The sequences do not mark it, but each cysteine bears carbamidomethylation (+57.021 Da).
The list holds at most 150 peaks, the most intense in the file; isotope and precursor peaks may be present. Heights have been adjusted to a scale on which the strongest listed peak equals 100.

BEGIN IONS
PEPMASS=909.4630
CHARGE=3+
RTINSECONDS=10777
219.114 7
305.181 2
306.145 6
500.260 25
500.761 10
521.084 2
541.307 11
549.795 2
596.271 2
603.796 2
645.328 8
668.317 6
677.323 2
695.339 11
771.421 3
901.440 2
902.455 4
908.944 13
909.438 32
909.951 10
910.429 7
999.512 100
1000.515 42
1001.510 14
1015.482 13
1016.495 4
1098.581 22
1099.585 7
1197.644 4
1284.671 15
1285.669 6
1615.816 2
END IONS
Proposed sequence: FASPLEQQNPATSASVVPMMVHVTGK
Confidence: secure
PTMs: none | Calculated mass: 2725.3568 Da | Precursor error: +3.8 ppm | Intensity explained: 80% | Bonds covered: 13 of 25 | Organism: Pseudomonas putida | Order not shown by the fragments: F1-A2, P4-E6, P10-A14, M20-V21, H22-V23, T24-K26
Peak labels:
305.181 → y3
541.307 → y5
771.421 → y7
902.455 → y8
999.512 → y9
500.260 → y9(2+)
1098.581 → y10
549.795 → y10(2+)
1197.644 → y11
1284.671 → y12
219.114 → b2
306.145 → b3
645.328 → b6
901.440 → b8
1015.482 → b9
596.271 → int. PMMVH
695.339 → int. PMMVHV
500.761 → y9(2+) isotope
1000.515 → y9 isotope
1001.510 → y9 2nd isotope
1099.585 → y10 isotope
1285.669 → y12 isotope

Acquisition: Organism of origin: Pseudomonas putida KT2440. Experimental condition: strain: PaW85 (KT2440 isogenic); material: whole cells; genotype: wild type; medium: M9 glucose + casamino acids; time: mid-log phase. Enzymatic digestion was performed using trypsin. The spectra were recorded on LTQ Orbitrap XL.